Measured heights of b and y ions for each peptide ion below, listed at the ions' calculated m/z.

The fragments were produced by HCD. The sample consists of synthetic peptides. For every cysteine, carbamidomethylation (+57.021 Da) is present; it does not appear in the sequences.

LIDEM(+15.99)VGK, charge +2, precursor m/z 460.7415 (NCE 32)
<peaks>
147.113[0.050] (y1)
204.134[0.140] (y2)
227.175[0.150] (b2)
303.203[0.160] (y3)
342.202[0.020] (b3)
404.199[0.010] (y7^2)
450.238[0.090] (y4)
579.281[0.130] (y5)
694.308[1.000] (y6)
807.392[0.260] (y7)
</peaks>

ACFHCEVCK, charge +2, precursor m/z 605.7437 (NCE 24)
<peaks>
147.113[0.540] (y1)
232.075[0.460] (b2)
307.143[0.550] (y2)
490.210[0.660] (y7^2)
516.202[0.550] (b4)
570.225[0.480] (y8^2)
695.285[0.590] (y5)
805.276[0.490] (b6)
832.344[0.760] (y6)
904.344[0.420] (b7)
979.412[1.000] (y7)
1064.375[0.660] (b8)
</peaks>

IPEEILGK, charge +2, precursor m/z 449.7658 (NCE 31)
<peaks>
147.113[0.050] (y1)
204.134[0.100] (y2)
211.144[0.020] (b2)
317.218[0.100] (y3)
393.224[1.000] (y7^2)
430.302[0.050] (y4)
469.229[0.140] (b4)
559.345[0.130] (y5)
582.313[0.060] (b5)
688.388[0.240] (y6)
785.440[0.370] (y7)
</peaks>